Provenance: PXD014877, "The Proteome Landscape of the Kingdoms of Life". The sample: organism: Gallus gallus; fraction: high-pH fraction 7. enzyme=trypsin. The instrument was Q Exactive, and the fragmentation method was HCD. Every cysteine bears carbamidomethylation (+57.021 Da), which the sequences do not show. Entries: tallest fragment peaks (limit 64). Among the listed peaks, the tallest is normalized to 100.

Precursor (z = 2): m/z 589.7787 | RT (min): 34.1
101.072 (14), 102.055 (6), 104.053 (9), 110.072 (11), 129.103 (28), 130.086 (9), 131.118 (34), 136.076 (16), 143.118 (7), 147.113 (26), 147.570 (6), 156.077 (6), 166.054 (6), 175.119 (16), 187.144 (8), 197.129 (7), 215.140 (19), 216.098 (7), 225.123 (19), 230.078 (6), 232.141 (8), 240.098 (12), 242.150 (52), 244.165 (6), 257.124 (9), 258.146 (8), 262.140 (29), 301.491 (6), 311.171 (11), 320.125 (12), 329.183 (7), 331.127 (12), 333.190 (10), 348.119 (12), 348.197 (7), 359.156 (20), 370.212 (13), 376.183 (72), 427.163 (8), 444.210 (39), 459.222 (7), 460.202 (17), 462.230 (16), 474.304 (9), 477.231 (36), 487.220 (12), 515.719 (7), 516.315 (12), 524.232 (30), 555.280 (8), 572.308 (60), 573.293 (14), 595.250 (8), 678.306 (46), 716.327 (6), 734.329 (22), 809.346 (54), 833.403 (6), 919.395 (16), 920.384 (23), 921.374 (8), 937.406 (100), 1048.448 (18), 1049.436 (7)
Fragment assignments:
175.119  y1 +R
232.141  y2 +G
333.190  y3 +T
462.230  y4 +E
678.306  y6 +SE
809.346  y7 +M
937.406  y8 +Q
242.150  b2 +IQ
370.212  b3 +Q
919.395  y8-H2O
920.384  y8-NH3
460.202  y8-H2O^2+
524.232  y9-H2O^2+
225.123  b2-NH3
101.072  imm(Q)
102.055  imm(E)
104.053  imm(M)
First choice: IQQMSEETGR, near certain, 99%
Formula: C46H79N15O19S | Monoisotopic mass: 1177.5397 Da | Precursor mass error: +2.6 ppm | Share of listed intensity explained: 39% | Bond coverage: 7 of 9 | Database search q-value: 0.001 | Protein: Nucleoprotein TPR (TPR, A0A8V0ZIK0) | Organism: Gallus gallus